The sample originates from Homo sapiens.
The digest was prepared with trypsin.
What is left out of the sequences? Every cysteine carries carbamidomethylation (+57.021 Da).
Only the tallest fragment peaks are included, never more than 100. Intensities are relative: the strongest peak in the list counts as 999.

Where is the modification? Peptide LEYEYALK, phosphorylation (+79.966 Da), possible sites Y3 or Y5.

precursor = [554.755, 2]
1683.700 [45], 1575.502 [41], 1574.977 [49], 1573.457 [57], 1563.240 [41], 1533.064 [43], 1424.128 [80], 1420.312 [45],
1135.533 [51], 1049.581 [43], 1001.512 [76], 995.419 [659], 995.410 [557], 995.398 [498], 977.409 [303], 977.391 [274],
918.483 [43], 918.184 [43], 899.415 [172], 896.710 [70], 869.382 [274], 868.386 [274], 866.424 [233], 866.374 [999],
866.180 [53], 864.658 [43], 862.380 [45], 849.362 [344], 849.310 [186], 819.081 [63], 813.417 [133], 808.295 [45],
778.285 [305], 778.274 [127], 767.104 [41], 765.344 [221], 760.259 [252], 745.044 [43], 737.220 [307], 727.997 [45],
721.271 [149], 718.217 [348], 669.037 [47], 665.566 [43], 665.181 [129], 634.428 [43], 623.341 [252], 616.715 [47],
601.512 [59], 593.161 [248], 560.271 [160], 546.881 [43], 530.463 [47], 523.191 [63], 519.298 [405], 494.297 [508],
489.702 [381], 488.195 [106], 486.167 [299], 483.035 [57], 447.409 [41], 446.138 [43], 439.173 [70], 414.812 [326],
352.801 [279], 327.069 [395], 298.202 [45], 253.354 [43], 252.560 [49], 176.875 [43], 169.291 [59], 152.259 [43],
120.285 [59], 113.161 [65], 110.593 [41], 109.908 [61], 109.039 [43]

The modification is on Y3: LEY[Phospho]EYALK. It is Y3, and not Y5, that fits b3 at 486.167, y4 at 494.297 and y5 at 623.341.

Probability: 99%
Assigned peaks:
b3: 486.167
y7-NH3 2+: 489.702
y4: 494.297
y5: 623.341
b5-H2O: 760.259
b5: 778.274
b6: 849.310
y6: 866.374
y7-H2O: 977.409
y7: 995.410